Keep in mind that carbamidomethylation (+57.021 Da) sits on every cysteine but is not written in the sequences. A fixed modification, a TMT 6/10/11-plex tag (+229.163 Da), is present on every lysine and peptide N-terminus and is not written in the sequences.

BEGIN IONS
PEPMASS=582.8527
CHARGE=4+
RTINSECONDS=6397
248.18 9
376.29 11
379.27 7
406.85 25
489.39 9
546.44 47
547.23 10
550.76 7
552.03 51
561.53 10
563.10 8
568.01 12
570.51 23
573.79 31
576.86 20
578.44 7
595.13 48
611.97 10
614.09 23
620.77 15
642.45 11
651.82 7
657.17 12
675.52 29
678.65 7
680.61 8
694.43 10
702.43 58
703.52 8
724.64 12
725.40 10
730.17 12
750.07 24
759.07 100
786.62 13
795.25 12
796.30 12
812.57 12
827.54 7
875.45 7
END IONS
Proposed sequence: AVKPVGETYIHEGLK (99%)
Chemical formula: C99[13C]12H181N22[15N]3O28
Precursor error: -0.2 ppm
Explained intensity: 65%
Organism: Mus musculus
Order not fixed by the main ion series: A1-K3, P4-E7, T8-Y9
Peak identities:
mz,ion
759.07,b10 2+
702.43,b9 2+
552.03,b11 3+
595.13,b12 3+ or y8 2+
546.44,y3
675.52,y4
406.85,y5 2+
750.07,b10-H2O 2+
570.51,b7 2+
786.62,y12 2+
812.57,y5
376.29,y1
611.97,b8-H2O 2+
561.53,b7-H2O 2+
489.39,y2
827.54,b11 2+
578.44,prec-H2O 4+
379.27,b3 2+

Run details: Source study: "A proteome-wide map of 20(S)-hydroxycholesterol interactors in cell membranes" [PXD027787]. Sample: Mus musculus. Sample details: strain: NIH3T3; material: cell lysate; extract: biotinylated 20(S)-hydroxycholesterol probe pulldown; method: TMT6plex labelling, real-time search. Protease: trypsin. Fragmentation was carried out by CID. The fragment scans are low resolution (about ±0.5 m/z).